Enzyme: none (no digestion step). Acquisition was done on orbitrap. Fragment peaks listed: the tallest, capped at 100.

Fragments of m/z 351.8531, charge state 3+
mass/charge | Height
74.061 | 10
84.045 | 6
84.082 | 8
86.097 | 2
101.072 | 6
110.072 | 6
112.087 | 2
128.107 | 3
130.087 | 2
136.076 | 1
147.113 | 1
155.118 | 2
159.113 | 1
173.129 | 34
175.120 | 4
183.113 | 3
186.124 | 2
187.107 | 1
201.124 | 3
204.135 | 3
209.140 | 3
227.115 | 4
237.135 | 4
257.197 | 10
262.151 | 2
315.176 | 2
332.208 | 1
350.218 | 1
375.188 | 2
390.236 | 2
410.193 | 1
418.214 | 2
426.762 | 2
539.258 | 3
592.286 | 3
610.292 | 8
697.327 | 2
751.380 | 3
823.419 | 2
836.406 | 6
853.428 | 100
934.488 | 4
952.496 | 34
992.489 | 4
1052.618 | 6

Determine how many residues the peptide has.
It has 9 residues.

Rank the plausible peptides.
TVSRAYNSR 0.99

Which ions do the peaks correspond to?
175.120 (y1), 262.151 (y2), 539.258 (y4), 610.292 (y5), 853.428 (y7), 952.496 (y8), 201.124 (b2), 592.286 (y5-18), 375.188 (y6-17^2), 836.406 (y7-17), 418.214 (y7-18^2), 934.488 (y8-18), 183.113 (b2-18), 74.061 (a1), 173.129 (a2), 159.113 (internal-VS-28), 187.107 (internal-VS), 315.176 (internal-SRA), 112.087 (imm(R-17)), 136.076 (imm(Y))

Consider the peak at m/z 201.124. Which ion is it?
mz=201.124; ion=b2; description=the first 2 residues (TV), charge 1+